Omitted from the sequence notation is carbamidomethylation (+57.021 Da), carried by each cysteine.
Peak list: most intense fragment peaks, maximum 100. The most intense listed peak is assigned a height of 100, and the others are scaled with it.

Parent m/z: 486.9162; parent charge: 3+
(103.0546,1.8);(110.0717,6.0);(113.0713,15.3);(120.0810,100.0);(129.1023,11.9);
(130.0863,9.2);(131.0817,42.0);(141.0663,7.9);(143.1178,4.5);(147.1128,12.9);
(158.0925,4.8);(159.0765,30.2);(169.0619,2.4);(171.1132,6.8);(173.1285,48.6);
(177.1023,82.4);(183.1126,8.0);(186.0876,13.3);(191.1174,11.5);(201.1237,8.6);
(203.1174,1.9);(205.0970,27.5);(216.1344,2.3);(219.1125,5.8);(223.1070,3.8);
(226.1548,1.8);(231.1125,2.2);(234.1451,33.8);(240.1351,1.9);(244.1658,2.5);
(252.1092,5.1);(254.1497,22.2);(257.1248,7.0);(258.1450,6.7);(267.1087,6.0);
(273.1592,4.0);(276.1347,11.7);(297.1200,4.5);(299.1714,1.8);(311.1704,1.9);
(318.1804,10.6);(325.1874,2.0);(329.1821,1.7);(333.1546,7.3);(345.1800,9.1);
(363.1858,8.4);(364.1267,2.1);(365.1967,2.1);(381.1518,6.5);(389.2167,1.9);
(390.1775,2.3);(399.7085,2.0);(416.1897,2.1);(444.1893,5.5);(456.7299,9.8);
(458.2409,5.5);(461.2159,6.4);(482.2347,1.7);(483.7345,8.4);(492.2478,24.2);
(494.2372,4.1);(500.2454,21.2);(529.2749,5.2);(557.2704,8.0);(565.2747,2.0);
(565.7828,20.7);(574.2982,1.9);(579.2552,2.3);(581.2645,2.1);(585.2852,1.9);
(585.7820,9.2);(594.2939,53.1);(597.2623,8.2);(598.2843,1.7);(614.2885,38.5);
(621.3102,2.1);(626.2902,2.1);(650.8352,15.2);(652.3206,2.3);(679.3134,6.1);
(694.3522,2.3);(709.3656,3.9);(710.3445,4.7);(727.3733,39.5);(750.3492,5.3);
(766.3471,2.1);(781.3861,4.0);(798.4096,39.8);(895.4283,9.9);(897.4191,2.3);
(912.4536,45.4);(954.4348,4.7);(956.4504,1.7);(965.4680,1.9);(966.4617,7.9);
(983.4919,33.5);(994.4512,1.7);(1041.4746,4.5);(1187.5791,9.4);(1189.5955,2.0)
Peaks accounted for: 147.1128 is y1 | 234.1451 is y2 | 363.1858 is y3 | 500.2454 is y4 | 614.2885 is y5 | 727.3733 is y6 | 798.4096 is y7 | 399.7085 is y7 2+ | 912.4536 is y8 | 456.7299 is y8 2+ | 983.4919 is y9 | 492.2478 is y9 2+ | 565.7828 is y10 2+ | 1187.5791 is y11 | 594.2939 is y11 2+ | 650.8352 is y12 2+ | 694.3522 is y13 2+ | 159.0765 is b2 | 329.1821 is b4 | 129.1023 is y1-H2O | 130.0863 is y1-NH3 | 216.1344 is y2-H2O | 345.1800 is y3-H2O | 482.2347 is y4-H2O | 597.2623 is y5-NH3 | 709.3656 is y6-H2O | 710.3445 is y6-NH3 | 781.3861 is y7-NH3 | 895.4283 is y8-NH3 | 966.4617 is y9-NH3 | 483.7345 is y9-NH3 2+ | 557.2704 is y10-NH3 2+ | 585.2852 is y11-H2O 2+ | 585.7820 is y11-NH3 2+ | 141.0663 is b2-H2O | 254.1497 is b3-H2O | 311.1704 is b4-H2O | 458.2409 is b5-H2O | 529.2749 is b6-H2O | 131.0817 is a2 | 244.1658 is a3 | 143.1178 is internal LG-CO | 158.0925 is internal AN-CO | 171.1132 is internal LG | 173.1285 is internal SL-CO | 177.1023 is internal GF-CO | 183.1126 is internal SL-H2O | 186.0876 is internal AN | 191.1174 is internal FA-CO | 201.1237 is internal SL | 205.0970 is internal GF | 219.1125 is internal FA | 240.1351 is internal SLG-H2O | 252.1092 is internal NH | 257.1248 is internal ANA | 258.1450 is internal SLG | 267.1087 is internal HE | 276.1347 is internal GFA | 299.1714 is internal NAL | 318.1804 is internal LGF | 333.1546 is internal FAN | 381.1518 is internal NHE | 389.2167 is internal LGFA | 390.1775 is internal GFAN | 494.2372 is internal LNHE | 110.0717 is H immonium | 120.0810 is F immonium
Proposed peptide: ASLGFANALNHESK
Estimated confidence: 99%
Other contenders: nothing close
Modified residues: none
Error: +0.3 ppm
Intensity explained: 91%
Bonds covered: 13 of 13
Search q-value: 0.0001
Precursor neutral mass: 1457.727 Da
Order not shown by the fragments: none

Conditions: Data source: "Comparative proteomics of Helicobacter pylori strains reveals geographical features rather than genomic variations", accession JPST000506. Sample conditions: organism: Helicobacter pylori. The protease here was trypsin.